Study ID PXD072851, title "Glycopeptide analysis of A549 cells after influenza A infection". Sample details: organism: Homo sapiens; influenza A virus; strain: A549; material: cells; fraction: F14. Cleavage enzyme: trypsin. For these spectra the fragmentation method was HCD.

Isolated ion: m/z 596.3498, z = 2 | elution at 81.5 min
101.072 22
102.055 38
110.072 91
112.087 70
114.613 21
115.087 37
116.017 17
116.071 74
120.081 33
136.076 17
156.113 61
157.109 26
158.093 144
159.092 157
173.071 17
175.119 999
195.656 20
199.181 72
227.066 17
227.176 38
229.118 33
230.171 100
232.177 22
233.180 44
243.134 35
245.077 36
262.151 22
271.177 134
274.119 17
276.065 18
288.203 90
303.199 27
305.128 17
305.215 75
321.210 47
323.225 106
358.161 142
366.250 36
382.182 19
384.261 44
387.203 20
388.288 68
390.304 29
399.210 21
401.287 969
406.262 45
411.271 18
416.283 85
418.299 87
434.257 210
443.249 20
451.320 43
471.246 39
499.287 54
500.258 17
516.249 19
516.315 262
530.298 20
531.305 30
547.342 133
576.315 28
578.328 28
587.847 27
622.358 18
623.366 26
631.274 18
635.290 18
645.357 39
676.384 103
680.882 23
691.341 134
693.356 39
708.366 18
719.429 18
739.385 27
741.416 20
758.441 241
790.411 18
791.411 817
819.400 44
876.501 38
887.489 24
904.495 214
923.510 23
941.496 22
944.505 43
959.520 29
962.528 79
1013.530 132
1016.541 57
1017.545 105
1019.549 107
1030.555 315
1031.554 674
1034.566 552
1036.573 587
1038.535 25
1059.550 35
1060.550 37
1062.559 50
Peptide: (+304.21)-EIEDLLR [likely]; else (+304.21)-ELEDLLR [long shot]
The I/L forms fit the peaks equally well.
Observed mass: 1190.685 Da
Fragment ions (top candidate): 102.055 is imm(E), 112.087 is imm(R-NH3), 157.109 is y_1-H2O, 158.093 is y_1-NH3, 175.119 is y_1, 199.181 is internal LL-CO, 227.066 is internal ED-H2O, 227.176 is internal LL, 229.118 is internal DL, 243.134 is internal IE, 245.077 is internal ED, 271.177 is y_2-NH3, 288.203 is y_2, 305.215 is whole tag, 358.161 is internal IED, 384.261 is y_3-NH3, 401.287 is y_3, 406.262 is a_1, 434.257 is b_1, 471.246 is internal IEDL, 499.287 is y_4-NH3, 516.315 is y_4, 547.342 is b_2, 645.357 is y_5, 676.384 is b_3, 741.416 is y_6-NH3, 758.441 is y_6, 791.411 is b_4, 876.501 is a_5, 904.495 is b_5